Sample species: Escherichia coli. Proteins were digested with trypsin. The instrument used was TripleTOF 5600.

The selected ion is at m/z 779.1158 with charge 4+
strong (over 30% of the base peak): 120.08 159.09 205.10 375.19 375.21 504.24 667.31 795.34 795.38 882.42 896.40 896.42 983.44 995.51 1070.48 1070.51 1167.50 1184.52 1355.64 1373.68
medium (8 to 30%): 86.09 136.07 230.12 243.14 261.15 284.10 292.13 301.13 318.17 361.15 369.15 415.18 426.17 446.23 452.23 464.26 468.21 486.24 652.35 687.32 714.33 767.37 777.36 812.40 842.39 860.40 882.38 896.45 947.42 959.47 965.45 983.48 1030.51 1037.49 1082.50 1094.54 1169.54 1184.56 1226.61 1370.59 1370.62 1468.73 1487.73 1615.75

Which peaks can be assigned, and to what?
667.31 (y6) | 983.44 (y9) | 1184.52 (y11) | 795.38 (y7) | 504.24 (y5) | 1070.48 (y10) | 375.19 (int(SSIS)) | 375.21 (y4) | 1167.50 (y11-NH3) | 205.10 (b2) | 896.40 (y8) | 1355.64 (b14-H2O) | 361.15 (b4-H2O) | 1030.51 (b11) | 301.13 (int(WN)) | 687.32 (b14²⁺) | 959.47 (b10) | 292.13 (b3) | 1370.59 (y12) | 1615.75 (b16) | 965.45 (b19²⁺) | 261.15 (y2) | 415.18 (int(AIDD)) | 860.40 (b9) | 369.15 (int(SGSH)) | 777.36 (y7-H2O) | 230.12 (int(TQ)) | 243.14 (int(IE)) | 1468.73 (b15-H2O) | 842.39 (b9-H2O)

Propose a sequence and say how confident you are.
FGSSISGSHVAIDDIEGAWNSSTQYEGGNK (99%)

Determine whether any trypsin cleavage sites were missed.
No missed cleavages.

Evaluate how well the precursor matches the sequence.
The theoretical m/z is 779.1075, which gives an error of +10.6 ppm.